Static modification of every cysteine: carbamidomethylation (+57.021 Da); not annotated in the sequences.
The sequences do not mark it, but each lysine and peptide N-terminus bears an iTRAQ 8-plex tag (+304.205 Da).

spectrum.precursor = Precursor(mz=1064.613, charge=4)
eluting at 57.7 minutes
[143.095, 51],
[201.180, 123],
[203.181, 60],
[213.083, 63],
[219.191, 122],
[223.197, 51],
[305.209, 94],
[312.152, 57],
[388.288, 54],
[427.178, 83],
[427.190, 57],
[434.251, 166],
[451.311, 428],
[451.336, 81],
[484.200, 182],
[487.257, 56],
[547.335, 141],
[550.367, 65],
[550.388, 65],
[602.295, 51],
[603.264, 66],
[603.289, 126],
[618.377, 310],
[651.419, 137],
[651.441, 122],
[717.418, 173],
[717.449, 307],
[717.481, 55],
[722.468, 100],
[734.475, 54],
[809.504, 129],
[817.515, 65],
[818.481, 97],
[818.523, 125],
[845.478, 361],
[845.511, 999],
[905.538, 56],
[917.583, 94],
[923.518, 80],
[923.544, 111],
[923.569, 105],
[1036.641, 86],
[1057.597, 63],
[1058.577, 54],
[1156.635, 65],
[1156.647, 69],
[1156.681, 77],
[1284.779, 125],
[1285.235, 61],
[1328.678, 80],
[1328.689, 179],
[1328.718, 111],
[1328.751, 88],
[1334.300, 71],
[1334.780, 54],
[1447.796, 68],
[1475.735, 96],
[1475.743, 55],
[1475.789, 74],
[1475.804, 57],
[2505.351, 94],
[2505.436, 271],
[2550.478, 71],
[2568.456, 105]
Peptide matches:
1) ELAVQPDVDGFLVGGASLKPEFIDIINSATVK (prob. 99%)
Chemical formula: C173[13C]21H316N45[15N]3O57
Theoretical neutral mass: 4254.3920 Da
Backbone bonds with an ion: 19 of 31
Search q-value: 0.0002
Source protein: Triosephosphate isomerase (Ahy_A08g039181, A0A445BVJ1)
Interpreted peaks: 451.311 (y1) | 550.388 (y2) | 651.441 (y3) | 722.468 (y4) | 809.504 (y5) | 923.544 (y6) | 1036.641 (y7) | 2568.456 (y19) | 1334.300 (y20^2+) | 434.251 (b1) | 547.335 (b2) | 618.377 (b3) | 717.449 (b4) | 845.511 (b5) | 1057.597 (b7) | 1156.647 (b8) | 1328.689 (b10) | 1475.789 (b11) | 2505.436 (b19) | 905.538 (y6-H2O) | 818.481 (y12-H2O^2+) | 2550.478 (y19-H2O) | 817.515 (a5) | 487.257 (PEFI internal)

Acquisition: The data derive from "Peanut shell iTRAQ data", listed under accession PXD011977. The sample was taken from Arachis hypogaea. Recorded for this sample: run type: fraction series; material: shell; extract: high-pH reversed-phase peptide fraction; itraq channels: mixed treatment conditions. Protease: trypsin. The instrument used was TripleTOF 5600.